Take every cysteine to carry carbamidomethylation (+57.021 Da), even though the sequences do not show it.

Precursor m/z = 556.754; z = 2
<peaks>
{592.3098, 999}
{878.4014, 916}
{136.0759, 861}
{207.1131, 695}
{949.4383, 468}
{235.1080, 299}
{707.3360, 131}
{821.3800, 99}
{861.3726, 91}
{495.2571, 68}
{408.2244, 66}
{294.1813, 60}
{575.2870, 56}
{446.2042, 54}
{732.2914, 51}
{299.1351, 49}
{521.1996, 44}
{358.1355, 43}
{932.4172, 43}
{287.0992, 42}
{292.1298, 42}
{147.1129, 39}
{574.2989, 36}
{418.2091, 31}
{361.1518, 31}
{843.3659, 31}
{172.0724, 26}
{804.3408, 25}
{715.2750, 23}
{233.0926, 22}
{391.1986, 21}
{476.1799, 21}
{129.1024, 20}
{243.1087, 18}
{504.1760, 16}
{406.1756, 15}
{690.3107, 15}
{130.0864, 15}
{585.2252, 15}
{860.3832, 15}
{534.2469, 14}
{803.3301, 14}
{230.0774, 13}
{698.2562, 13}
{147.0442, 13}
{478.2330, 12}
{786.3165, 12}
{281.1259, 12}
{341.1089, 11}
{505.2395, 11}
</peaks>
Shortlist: {"YAGNDPSNFK": "very high, 99%"}
Formula: C49H69N13O17
Calculated mass: 1111.4934 Da
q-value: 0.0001
Protein match: Peroxisomal multifunctional enzyme type 2 (LOC113504311, A0A7E5WQC5)
Location: 531-540
Residues the ladder does not order: none
Labelled peaks:
<peaks>
{592.3098, 999} = y5
{878.4014, 916} = y8
{136.0759, 861} = immonium Y
{207.1131, 695} = a2
{949.4383, 468} = y9
{235.1080, 299} = b2
{707.3360, 131} = y6
{821.3800, 99} = y7
{861.3726, 91} = y8-NH3
{495.2571, 68} = y4
{408.2244, 66} = y3
{294.1813, 60} = y2
{575.2870, 56} = y5-NH3
{446.2042, 54} = internal PSNF
{732.2914, 51} = unassigned
{299.1351, 49} = internal PSN
{521.1996, 44} = b5
{358.1355, 43} = internal AGND
{932.4172, 43} = y9-NH3
{287.0992, 42} = internal GND
{292.1298, 42} = b3
{147.1129, 39} = y1
{574.2989, 36} = y5-H2O
{418.2091, 31} = unassigned
{361.1518, 31} = unassigned
{843.3659, 31} = unassigned
{172.0724, 26} = internal GN
{804.3408, 25} = unassigned
{715.2750, 23} = unassigned
{233.0926, 22} = unassigned
{391.1986, 21} = y3-NH3
{476.1799, 21} = unassigned
{129.1024, 20} = y1-H2O
{243.1087, 18} = internal AGN
{504.1760, 16} = b5-NH3
{406.1756, 15} = b4
{690.3107, 15} = y6-NH3
{130.0864, 15} = y1-NH3
{585.2252, 15} = unassigned
{860.3832, 15} = y8-H2O
{534.2469, 14} = unassigned
{803.3301, 14} = unassigned
{230.0774, 13} = internal ND
{698.2562, 13} = unassigned
{147.0442, 13} = unassigned
{478.2330, 12} = y4-NH3
{786.3165, 12} = unassigned
{281.1259, 12} = internal PSN-H2O
{341.1089, 11} = unassigned
{505.2395, 11} = unassigned
</peaks>

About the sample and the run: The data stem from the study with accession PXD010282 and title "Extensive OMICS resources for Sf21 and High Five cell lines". Organisms in this study: Spodoptera frugiperda and Trichoplusia ni. Proteolysis: trypsin. Multiply charged fragments may be listed at their singly charged m/z, since the data were charge-deconvoluted.